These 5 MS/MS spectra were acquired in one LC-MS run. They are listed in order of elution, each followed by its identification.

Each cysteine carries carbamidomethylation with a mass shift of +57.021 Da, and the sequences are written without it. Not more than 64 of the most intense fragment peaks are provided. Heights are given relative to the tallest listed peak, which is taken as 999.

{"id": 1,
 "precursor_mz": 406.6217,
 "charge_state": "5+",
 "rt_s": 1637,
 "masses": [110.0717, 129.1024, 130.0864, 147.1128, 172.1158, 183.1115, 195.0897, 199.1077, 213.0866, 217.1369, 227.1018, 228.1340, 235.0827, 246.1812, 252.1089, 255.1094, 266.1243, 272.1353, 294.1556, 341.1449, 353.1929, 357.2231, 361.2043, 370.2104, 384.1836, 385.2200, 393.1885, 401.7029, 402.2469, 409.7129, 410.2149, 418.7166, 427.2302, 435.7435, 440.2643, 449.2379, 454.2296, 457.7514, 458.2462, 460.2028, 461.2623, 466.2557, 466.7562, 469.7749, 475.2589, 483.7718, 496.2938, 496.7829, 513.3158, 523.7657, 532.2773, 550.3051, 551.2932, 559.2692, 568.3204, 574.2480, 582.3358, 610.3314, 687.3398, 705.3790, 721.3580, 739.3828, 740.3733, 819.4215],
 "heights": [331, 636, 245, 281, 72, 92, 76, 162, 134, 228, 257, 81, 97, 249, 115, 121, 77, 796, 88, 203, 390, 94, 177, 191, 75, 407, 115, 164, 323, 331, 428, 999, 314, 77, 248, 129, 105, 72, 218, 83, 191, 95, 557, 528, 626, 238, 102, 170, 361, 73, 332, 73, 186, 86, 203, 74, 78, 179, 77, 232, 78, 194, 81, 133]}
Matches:
* RDLKPENIMLNHQGHVK (almost certain, 99%)
Marked peaks: y1 (147.1128), y2 (246.1812), y4 (440.2643), y5 (568.3204), y6 (705.3790), y6++ (353.1929), y7 (819.4215), y7++ (410.2149), y8++ (466.7562), y9++ (532.2773), b2 (272.1353), b3 (385.2200), b4 (513.3158), b6++ (370.2104), b7++ (427.2302), b8++ (483.7718), y1-H2O (129.1024), y1-NH3 (130.0864), y5-NH3 (551.2932), y7-NH3++ (401.7029), y8-NH3++ (458.2462), y9-NH3++ (523.7657), b2-NH3 (255.1094), b6-H2O++ (361.2043), b7-NH3++ (418.7166), b8-NH3++ (475.2589), a3 (357.2231), GH internal (195.0897), PE-CO internal (199.1077), PE internal (227.1018), NI internal (228.1340), NH internal (252.1089), HQ internal (266.1243), GHV internal (294.1556), PEN internal (341.1449), PENI internal (454.2296), HQGH internal (460.2028), Imm-H (110.0717)

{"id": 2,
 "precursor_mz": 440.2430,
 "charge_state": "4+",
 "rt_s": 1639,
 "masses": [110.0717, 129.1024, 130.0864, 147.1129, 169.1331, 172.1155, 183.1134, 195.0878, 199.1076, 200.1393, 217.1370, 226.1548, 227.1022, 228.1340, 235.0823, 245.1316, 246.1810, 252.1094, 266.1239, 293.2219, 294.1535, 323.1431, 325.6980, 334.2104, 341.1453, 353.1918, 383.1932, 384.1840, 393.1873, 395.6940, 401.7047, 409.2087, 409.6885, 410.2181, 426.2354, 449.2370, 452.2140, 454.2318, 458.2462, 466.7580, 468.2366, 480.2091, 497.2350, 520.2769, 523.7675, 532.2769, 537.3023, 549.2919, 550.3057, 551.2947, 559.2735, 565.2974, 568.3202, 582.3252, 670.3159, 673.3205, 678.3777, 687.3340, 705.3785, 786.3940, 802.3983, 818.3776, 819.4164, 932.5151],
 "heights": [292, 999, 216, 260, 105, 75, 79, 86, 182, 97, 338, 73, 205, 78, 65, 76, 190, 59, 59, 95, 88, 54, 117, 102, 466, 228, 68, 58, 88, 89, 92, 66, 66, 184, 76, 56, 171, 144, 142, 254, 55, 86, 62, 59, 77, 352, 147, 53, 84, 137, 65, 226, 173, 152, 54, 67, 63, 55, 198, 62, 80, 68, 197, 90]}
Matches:
* LKPENIMLNHQGHVK (almost certain, 99%)
Marked peaks: y1 (147.1129), y2 (246.1810), y5 (568.3202), y6 (705.3785), y6++ (353.1918), y7 (819.4164), y7++ (410.2181), y8++ (466.7580), y9++ (532.2769), b5 (582.3252), y1-H2O (129.1024), y1-NH3 (130.0864), y5-NH3 (551.2947), y7-NH3 (802.3983), y7-NH3++ (401.7047), y8-NH3++ (458.2462), y9-NH3++ (523.7675), b5-NH3 (565.2974), b6-NH3 (678.3777), GH internal (195.0878), PE-CO internal (199.1076), NI-CO internal (200.1393), IM-CO internal (217.1370), KP internal (226.1548), PE internal (227.1022), NI internal (228.1340), IM internal (245.1316), NH internal (252.1094), HQ internal (266.1239), GHV internal (294.1535), PEN internal (341.1453), PENI internal (454.2318), Imm-H (110.0717)

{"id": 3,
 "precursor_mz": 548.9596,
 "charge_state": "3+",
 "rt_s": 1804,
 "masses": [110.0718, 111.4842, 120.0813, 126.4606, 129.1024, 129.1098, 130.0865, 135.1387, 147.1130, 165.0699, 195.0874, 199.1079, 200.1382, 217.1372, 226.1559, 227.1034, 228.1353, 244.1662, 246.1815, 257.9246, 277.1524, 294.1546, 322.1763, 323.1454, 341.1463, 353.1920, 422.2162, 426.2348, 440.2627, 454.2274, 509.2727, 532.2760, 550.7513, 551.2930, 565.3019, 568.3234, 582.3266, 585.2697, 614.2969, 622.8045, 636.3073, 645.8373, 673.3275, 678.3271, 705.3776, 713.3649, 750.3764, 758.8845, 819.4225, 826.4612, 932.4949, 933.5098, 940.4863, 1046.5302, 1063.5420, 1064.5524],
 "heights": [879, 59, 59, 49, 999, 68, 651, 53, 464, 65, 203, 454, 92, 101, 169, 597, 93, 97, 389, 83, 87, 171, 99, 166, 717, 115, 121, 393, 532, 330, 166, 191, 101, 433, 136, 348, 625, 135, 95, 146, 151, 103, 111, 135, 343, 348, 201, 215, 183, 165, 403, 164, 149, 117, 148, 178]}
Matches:
* KPENIMLNHQGHVK (almost certain, 99%)
Marked peaks: y1 (147.1130), y2 (246.1815), y4 (440.2627), y5 (568.3234), y6 (705.3776), y6++ (353.1920), y7 (819.4225), y8 (932.4949), y9 (1063.5420), y9++ (532.2760), y11++ (645.8373), y13++ (758.8845), b2 (226.1559), b5 (582.3266), b6 (713.3649), b7 (826.4612), b8 (940.4863), y1-H2O (129.1024), y1-NH3 (130.0865), y5-NH3 (551.2930), y9-NH3 (1046.5302), y13-NH3++ (750.3764), b5-NH3 (565.3019), b11-H2O++ (622.8045), GH internal (195.0874), PE-CO internal (199.1079), NI-CO internal (200.1382), PE internal (227.1034), NI internal (228.1353), GHV internal (294.1546), HQG internal (323.1454), PEN internal (341.1463), QGHV internal (422.2162), PENI internal (454.2274), PENIM internal (585.2697), Imm-H (110.0718), y9 isotope (1064.5524)

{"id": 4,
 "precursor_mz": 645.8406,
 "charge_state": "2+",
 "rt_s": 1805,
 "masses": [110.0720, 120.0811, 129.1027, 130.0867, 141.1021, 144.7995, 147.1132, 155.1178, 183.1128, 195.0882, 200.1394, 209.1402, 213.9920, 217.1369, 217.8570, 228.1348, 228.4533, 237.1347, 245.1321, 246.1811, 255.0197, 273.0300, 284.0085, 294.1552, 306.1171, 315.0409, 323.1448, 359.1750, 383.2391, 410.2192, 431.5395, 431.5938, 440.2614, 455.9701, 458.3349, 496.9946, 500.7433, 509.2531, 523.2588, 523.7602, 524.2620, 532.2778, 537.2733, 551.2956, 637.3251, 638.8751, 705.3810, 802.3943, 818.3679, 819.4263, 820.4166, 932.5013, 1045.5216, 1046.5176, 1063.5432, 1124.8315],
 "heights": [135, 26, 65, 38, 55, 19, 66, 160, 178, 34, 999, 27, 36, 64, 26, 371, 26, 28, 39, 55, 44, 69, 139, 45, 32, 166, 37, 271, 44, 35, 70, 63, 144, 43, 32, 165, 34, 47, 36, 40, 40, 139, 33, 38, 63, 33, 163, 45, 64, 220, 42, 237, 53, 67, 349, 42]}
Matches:
* NIMLNHQGHVK (almost certain, 99%)
Marked peaks: y1 (147.1132), y2 (246.1811), y3 (383.2391), y4 (440.2614), y6 (705.3810), y7 (819.4263), y7++ (410.2192), y8 (932.5013), y9 (1063.5432), y9++ (532.2778), b2 (228.1348), b3 (359.1750), b9++ (523.2588), y1-H2O (129.1027), y1-NH3 (130.0867), y5-NH3 (551.2956), y7-NH3 (802.3943), y9-NH3 (1046.5176), y9-NH3++ (523.7602), a2 (200.1394), parent-NH3++ (637.3251), GH internal (195.0882), HV-CO internal (209.1402), IM-CO internal (217.1369), HV internal (237.1347), IM internal (245.1321), GHV internal (294.1552), HQG internal (323.1448), Imm-H (110.0720), y9-NH3++ isotope (524.2620)

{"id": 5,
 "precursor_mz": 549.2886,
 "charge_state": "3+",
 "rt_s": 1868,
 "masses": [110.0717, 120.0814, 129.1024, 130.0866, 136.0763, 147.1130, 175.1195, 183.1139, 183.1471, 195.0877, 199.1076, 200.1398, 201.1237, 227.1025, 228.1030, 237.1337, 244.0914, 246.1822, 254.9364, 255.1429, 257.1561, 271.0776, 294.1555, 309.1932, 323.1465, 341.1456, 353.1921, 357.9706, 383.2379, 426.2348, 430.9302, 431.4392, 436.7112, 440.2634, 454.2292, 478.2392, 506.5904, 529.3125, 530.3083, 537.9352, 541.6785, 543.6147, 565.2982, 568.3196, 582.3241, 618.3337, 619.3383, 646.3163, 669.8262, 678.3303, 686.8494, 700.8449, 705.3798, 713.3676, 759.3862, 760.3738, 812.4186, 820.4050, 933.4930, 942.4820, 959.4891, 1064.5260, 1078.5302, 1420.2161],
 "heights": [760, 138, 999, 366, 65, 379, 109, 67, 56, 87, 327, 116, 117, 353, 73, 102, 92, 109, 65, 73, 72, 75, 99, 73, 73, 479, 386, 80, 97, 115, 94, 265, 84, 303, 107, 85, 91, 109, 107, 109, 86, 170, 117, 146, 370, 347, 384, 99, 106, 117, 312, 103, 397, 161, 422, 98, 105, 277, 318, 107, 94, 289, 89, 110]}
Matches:
* KPENIMLN(deam)HQGHVK (almost certain, 99%)
Marked peaks: y1 (147.1130), y2 (246.1822), y3 (383.2379), y4 (440.2634), y5 (568.3196), y6 (705.3798), y6++ (353.1921), y7 (820.4050), y8 (933.4930), y9 (1064.5260), y13++ (759.3862), y13+++ (506.5904), b5 (582.3241), b6 (713.3676), b9 (1078.5302), b12++ (700.8449), y1-H2O (129.1024), y1-NH3 (130.0866), b5-NH3 (565.2982), parent-NH3+++ (543.6147), GH internal (195.0877), PE-CO internal (199.1076), PE internal (227.1025), HV internal (237.1337), EN internal (244.0914), GHV internal (294.1555), HQG internal (323.1465), PEN internal (341.1456), PENI internal (454.2292), Imm-H (110.0717)

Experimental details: The specimen is from Homo sapiens. The method of fragmentation was HCD.